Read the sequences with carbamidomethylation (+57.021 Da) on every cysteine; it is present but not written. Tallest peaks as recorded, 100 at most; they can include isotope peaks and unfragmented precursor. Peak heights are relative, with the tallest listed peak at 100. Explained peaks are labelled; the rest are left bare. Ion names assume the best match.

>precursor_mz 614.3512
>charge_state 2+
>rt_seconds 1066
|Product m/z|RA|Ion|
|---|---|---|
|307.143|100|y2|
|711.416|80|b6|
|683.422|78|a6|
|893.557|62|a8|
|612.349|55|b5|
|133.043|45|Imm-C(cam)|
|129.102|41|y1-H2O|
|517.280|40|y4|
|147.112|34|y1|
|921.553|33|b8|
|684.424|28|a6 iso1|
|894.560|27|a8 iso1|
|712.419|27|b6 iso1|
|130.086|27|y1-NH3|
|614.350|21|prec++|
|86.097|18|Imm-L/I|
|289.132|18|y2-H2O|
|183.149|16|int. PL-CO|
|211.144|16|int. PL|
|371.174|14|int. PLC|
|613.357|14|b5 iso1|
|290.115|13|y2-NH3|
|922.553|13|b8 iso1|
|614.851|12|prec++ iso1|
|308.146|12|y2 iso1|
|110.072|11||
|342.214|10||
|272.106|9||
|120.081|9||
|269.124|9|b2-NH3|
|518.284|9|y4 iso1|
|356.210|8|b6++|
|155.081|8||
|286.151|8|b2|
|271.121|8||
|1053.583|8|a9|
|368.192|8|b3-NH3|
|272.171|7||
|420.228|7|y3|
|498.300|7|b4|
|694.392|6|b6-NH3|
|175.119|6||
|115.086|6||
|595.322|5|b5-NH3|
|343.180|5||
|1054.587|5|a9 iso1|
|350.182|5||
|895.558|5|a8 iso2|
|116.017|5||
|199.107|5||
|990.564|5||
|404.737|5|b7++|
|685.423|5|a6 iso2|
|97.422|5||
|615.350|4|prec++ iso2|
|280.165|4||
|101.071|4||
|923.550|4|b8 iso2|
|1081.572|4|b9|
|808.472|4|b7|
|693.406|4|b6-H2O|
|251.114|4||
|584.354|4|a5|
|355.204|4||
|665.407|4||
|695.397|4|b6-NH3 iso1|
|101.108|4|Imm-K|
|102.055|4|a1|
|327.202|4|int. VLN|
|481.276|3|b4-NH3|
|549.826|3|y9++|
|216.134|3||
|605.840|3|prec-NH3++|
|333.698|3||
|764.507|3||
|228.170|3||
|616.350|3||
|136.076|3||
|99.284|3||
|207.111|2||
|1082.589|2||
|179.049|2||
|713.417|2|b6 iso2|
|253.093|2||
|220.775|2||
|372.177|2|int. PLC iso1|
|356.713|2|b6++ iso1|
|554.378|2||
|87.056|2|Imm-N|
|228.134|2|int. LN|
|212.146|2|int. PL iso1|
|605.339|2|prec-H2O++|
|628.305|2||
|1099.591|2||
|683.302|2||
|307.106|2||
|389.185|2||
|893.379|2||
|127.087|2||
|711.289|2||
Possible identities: {"ERVLNVPLCK": 0.99}
Modified residues: only the fixed ones
Theoretical neutral mass: 1226.6805 Da
Precursor mass error: +6.0 ppm
Explained intensity: 85%
Backbone bonds with an ion: 8 of 9
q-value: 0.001
Organism: Homo sapiens
Neutral mass: 1226.688 Da
Stretches of unproven order: V3-L4

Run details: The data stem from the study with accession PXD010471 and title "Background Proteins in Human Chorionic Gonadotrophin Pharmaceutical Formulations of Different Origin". The sample was sourced from Homo sapiens. Enzyme: trypsin. These are HCD spectra acquired on Q Exactive.